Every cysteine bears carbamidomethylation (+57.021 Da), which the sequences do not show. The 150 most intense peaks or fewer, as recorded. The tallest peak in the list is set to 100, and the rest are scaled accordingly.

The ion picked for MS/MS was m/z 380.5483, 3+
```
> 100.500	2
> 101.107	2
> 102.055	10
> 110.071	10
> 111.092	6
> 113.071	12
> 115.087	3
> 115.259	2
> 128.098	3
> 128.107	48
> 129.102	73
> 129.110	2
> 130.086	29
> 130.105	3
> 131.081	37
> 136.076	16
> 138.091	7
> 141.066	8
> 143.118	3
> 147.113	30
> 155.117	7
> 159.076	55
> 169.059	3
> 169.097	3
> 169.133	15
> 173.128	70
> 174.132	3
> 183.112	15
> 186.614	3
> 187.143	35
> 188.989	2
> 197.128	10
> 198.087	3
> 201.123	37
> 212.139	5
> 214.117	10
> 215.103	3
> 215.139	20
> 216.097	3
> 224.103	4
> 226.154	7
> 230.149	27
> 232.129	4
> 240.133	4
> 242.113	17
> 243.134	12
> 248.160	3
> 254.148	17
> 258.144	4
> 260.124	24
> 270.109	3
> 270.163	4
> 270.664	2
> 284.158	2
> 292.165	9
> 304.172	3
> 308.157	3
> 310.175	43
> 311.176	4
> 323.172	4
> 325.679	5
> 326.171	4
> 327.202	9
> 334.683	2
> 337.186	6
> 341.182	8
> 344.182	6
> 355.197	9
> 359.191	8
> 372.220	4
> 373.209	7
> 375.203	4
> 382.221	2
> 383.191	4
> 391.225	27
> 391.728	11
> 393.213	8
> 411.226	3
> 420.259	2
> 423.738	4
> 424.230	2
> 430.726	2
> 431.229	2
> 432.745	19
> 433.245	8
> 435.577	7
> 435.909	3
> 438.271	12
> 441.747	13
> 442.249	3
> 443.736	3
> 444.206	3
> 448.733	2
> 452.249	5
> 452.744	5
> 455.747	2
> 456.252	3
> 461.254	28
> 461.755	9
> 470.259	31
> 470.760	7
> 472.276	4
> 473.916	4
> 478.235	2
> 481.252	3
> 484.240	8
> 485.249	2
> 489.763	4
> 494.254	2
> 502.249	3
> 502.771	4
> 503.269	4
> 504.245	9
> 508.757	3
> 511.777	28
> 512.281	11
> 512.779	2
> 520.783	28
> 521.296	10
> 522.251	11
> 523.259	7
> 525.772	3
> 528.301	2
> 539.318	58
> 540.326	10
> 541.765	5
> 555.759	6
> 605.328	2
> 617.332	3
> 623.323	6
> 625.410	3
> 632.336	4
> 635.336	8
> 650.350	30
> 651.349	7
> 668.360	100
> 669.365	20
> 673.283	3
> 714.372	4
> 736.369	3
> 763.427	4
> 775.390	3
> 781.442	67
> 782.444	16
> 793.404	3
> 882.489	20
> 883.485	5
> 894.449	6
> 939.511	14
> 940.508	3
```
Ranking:
1) VTGTLETKYK: near certain
Chemical formula: C51H86N12O17 | Calculated monoisotopic mass: 1138.6234 Da | Cleavages seen: 9 of 9 | From protein: Non-selective voltage-gated ion channel VDAC2 (VDAC2, P45880) | Residues: 65-74 | Neutral mass: 1138.623 Da | Residues the ladder does not order: none
Annotation:
101.107: imm. K
102.055: imm. E
129.102: y1-H2O
130.086: y1-NH3
130.105: y1-H2O 13C
131.081: int(TG-CO)
136.076: imm. Y
141.066: int(TG-H2O)
147.113: y1
159.076: int(TG)
173.128: a2
174.132: a2 13C
183.112: b2-H2O
187.143: int(TL-CO)
197.128: int(TL-H2O)
201.123: b2
215.139: int(TL)
230.149: a3
240.133: b3-H2O
242.113: int(TGT-H2O)
243.134: int(LE)
258.144: b3
260.124: int(TGT)
270.163: y4^2+
270.664: y4^2+ 13C
292.165: y2-H2O
310.175: y2
311.176: y2 13C
325.679: y5-H2O^2+
326.171: y5-NH3^2+
334.683: y5^2+
341.182: b4-H2O
344.182: int(TLE)
359.191: b4
373.209: int(TGTL)
375.203: int(TKY-H2O)
382.221: y6-H2O^2+
391.225: y6^2+
391.728: y6^2+ 13C
393.213: int(TKY)
420.259: y3-H2O
432.745: y7-H2O^2+
433.245: y7-H2O^2+ 13C
438.271: y3
441.747: y7^2+
442.249: y7^2+ 13C
461.254: y8-H2O^2+
461.755: y8-H2O^2+ 13C
470.259: y8^2+
470.760: y8^2+ 13C
472.276: b5
511.777: y9-H2O^2+
512.281: y9-H2O^2+ 13C
512.779: y9-H2O^2+ 13C2
520.783: y9^2+
522.251: int(ETKY)
523.259: int(ETKY) 13C
539.318: y4
540.326: y4 13C
650.350: y5-H2O
651.349: y5-H2O 13C
668.360: y5
669.365: y5 13C
763.427: y6-H2O
781.442: y6
782.444: y6 13C
882.489: y7
883.485: y7 13C
939.511: y8
940.508: y8 13C

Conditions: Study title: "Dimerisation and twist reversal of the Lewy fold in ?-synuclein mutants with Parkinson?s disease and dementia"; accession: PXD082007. Organism(s): Homo sapiens. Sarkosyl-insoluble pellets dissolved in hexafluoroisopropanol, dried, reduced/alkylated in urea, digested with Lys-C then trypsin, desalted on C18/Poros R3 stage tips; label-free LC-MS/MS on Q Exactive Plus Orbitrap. Sample details: material: brain; extract: sarkosyl-insoluble fraction; method: label-free LC-MS/MS, Q Exactive Plus. Proteolysis was carried out with trypsin. Fragmentation mode: HCD.